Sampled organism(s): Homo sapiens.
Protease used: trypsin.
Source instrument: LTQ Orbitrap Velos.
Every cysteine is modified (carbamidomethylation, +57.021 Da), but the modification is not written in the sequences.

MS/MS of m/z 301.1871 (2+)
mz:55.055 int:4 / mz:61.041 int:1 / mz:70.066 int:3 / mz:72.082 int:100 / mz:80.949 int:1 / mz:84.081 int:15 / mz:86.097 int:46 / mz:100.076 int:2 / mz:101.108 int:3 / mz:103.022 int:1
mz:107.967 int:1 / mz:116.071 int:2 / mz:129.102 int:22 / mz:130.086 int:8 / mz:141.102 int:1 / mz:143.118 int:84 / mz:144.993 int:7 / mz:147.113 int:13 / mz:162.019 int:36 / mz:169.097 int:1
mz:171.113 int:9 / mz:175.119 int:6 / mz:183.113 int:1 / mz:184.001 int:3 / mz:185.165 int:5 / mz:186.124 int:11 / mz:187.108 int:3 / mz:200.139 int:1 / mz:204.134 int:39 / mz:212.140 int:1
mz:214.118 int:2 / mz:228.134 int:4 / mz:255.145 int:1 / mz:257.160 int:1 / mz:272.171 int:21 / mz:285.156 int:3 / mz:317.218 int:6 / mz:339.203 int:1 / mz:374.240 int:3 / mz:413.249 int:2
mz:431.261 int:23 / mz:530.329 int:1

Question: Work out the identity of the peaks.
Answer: 147.113 is y1, 204.134 is y2, 317.218 is y3, 374.240 is y4, 431.261 is y5, 530.329 is y6, 171.113 is b2, 228.134 is b3, 285.156 is b4, 129.102 is y1-H2O, 130.086 is y1-NH3, 186.124 is y2-H2O, 187.108 is y2-NH3, 143.118 is a2, 200.139 is a3, 257.160 is a4, 214.118 is VGG internal, 72.082 is immonium V, 84.081 is immonium K-NH3, 86.097 is immonium L/I, 101.108 is immonium K

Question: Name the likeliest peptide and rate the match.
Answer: AVGGLGK [99%]

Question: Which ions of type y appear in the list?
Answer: y1, y2, y3, y4, y5 and y6.

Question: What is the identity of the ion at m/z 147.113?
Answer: Ion: y1. m/z: 147.113. Corresponds to the last residue (K), charge 1+.

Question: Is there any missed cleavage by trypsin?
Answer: The peptide contains none.